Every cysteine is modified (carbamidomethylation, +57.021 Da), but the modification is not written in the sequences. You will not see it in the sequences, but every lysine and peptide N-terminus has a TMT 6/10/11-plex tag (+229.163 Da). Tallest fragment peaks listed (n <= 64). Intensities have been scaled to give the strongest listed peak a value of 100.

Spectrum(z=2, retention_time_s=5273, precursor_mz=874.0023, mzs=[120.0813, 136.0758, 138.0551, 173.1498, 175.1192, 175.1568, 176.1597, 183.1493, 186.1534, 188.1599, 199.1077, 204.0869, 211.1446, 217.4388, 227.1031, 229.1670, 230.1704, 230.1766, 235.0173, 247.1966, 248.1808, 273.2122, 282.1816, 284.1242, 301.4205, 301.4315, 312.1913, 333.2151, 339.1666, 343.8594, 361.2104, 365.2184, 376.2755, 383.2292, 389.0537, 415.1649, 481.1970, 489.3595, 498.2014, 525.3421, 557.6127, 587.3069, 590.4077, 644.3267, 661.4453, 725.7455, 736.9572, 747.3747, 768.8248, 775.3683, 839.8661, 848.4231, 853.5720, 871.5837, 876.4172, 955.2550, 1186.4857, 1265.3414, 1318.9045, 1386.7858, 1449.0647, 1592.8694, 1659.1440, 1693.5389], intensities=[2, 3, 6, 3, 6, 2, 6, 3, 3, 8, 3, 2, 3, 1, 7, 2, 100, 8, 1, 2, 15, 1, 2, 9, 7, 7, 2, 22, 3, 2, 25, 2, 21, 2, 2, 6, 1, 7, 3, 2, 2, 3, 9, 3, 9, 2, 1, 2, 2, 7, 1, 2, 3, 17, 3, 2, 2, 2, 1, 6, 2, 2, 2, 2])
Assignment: MPEGMTPLATLK
Match confidence: 99%
Modifications: only the fixed ones | Elemental formula: C72[13C]8H137N15[15N]2O21S2 | Calculated monoisotopic mass: 1745.9825 Da | Bonds covered: 9 of 11 | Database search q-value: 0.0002 | Taxon: Mus musculus
What each peak is:
intact tag 230.17
int(PLA) 282.18
int(PEG) 284.12
int(TPL) 312.19
a1 333.22
b1 361.21
y1 376.28
int(TPLA) 383.23
int(PEGM) 415.16
y2 489.36
b3 587.31
y3 590.41
b4 644.33
y4 661.45
a5 747.37
b5 775.37
a6 848.42
y6-H2O 853.57
y6 871.58
b6 876.42
y11 1386.79

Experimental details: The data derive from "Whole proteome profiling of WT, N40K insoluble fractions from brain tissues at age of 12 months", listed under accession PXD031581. Species sampled: Mus musculus. Insoluble proteome of hippocampus from 12-month-old wild-type and N40K transgenic mice (splicing-related Alzheimer's disease model) was profiled to find protein changes in insoluble fractions. Samples were TMT-multiplexed and fractionated by basic pH reverse-phase chromatography before LC-MS/MS. The digestion used trypsin. How were the spectra acquired? On Q Exactive HF, using HCD.